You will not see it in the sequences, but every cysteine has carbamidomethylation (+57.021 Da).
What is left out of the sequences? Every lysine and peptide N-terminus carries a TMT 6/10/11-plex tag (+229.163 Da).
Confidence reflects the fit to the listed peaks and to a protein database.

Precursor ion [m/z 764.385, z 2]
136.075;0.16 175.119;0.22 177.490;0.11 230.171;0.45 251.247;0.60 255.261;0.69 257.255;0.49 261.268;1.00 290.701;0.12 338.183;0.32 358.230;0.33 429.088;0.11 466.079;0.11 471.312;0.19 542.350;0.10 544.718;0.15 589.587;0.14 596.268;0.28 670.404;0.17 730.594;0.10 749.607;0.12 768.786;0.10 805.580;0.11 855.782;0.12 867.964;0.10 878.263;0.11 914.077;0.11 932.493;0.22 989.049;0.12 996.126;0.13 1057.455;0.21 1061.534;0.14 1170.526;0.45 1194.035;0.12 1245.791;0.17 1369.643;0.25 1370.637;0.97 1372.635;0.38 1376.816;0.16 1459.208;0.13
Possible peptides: {"QLAQFDEEYR": "99%"}
Chemical formula: C65[13C]4H103N16[15N]O22
Monoisotopic mass: 1526.7568 Da
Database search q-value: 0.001
Protein's organism: Mytilus galloprovincialis
Neutral mass: 1526.755 Da
Residues the ladder does not order: F5-D6
Identified fragments:
m/z 1170.526: y9
m/z 230.171: whole tag
m/z 358.230: b1
m/z 338.183: y2
m/z 596.268: y4
m/z 175.119: y1
m/z 932.493: b6
m/z 1057.455: y8
m/z 471.312: b2
m/z 670.404: b4
m/z 136.075: immonium Y
m/z 1061.534: b7
m/z 542.350: b3

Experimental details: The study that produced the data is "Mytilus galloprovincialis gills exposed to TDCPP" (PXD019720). The origin of the sample is Mytilus galloprovincialis. Recorded for this sample: run type: fraction series; material: gills; mixed conditions: control, solvent control (acetone) and TDCPP 10 µg/L at 7 and 28 days; extract: high pH reversed-phase peptide fraction; fraction: fraction 2. The peptides result from digestion with trypsin. The instrument in this experiment was LTQ Orbitrap Elite.